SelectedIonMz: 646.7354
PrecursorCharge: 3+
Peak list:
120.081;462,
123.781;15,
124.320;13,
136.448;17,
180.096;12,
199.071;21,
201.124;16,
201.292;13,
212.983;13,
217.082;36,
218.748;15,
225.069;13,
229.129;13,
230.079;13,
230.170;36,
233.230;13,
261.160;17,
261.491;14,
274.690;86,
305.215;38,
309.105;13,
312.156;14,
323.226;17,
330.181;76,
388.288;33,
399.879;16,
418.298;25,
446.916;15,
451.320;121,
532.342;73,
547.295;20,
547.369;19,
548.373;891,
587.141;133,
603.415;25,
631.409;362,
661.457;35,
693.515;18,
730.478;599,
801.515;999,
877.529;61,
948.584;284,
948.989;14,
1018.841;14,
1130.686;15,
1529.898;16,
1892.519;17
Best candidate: (+304.21)-LNVVAFLSELPK(+304.21) (confidence 99%)
Modifications: a TMTpro tag on the N-terminus and a TMTpro tag on K12; Error: -0.2 ppm; Cleavages seen: 10 of 11; Precursor neutral mass: 1937.184 Da; Order not fixed by the main ion series: S8-E9
Labelled peaks:
801.515 → b5
548.373 → y2
730.478 → b4
120.081 → F immonium
631.409 → b3
948.584 → b6
451.320 → y1
274.690 → y2++
532.342 → b2
877.529 → y5
305.215 → whole tag
217.082 → int. SE
661.457 → y3
418.298 → b1
603.415 → a3
199.071 → int. SE-H2O
261.160 → int. FL
201.124 → int. LS
1130.686 → b8-H2O

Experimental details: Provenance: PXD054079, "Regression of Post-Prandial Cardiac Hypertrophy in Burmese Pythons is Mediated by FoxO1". The sample analysed here came from Python bivittatus. Conditions of this sample: material: heart ventricle tissue; mixed: pooled feeding timepoints (TMT multiplex). The peptides come from proteins digested with trypsin. Measurements were performed with Q Exactive HF-X as the instrument. Where isotope peaks gave a fragment's charge, it was converted to its singly charged m/z.